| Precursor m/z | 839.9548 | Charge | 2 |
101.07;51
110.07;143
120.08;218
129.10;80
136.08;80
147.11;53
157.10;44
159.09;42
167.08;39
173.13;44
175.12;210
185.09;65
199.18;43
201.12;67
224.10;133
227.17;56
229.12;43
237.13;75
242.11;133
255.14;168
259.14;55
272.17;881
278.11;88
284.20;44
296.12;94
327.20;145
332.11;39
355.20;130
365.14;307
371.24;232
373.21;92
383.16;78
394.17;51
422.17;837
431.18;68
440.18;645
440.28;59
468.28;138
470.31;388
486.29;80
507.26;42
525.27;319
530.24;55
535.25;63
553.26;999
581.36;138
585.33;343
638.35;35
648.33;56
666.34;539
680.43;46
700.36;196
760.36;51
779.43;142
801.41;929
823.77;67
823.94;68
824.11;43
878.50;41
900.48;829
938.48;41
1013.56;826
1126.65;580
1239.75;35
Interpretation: (-17.03)-QSPSGLLLVTDDVVPR (prob. 99%)
Modified residues: cyclisation to pyroglutamate on the N-terminus | Elemental formula: C74H123N19O25 | Mass error: +0.8 ppm | Bonds covered: 13 of 15 | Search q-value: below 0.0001 | Measured neutral mass: 1677.895 Da | Order taken from the database: Q1-P3
Peak annotations: 553.26 b6; 801.41 y7; 272.17 y2; 422.17 b5-18; 900.48 y8; 1013.56 y9; 440.18 b5; 1126.65 y10; 666.34 b7; 470.31 y4; 585.33 y5; 525.27 a6; 365.14 b4-18; 371.24 y3; 175.12 y1; 700.36 y6; 255.14 y2-17; 779.43 b8; 468.28 internal-PSGLL; 581.36 internal-PSGLLL; 224.10 internal-PSG-18; 242.11 internal-PSG; 355.20 internal-PSGL; 296.12 b3; 278.11 b3-18; 383.16 b4; 431.18 internal-VTDD; 201.12 internal-VT; 185.09 internal-SP; 535.25 b6-18; 648.33 b7-18; 227.17 internal-LL; 101.07 imm Q; 157.10 internal-SP-28; 173.13 internal-VT-28; 284.20 internal-GLL; 199.18 internal-LL-28; 878.50 b9; 167.08 internal-SP-18; 332.11 internal-TDD; 638.35 a7

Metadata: This one is from Drosophila melanogaster. Enzyme: trypsin. Run on Q Exactive, fragmented with HCD.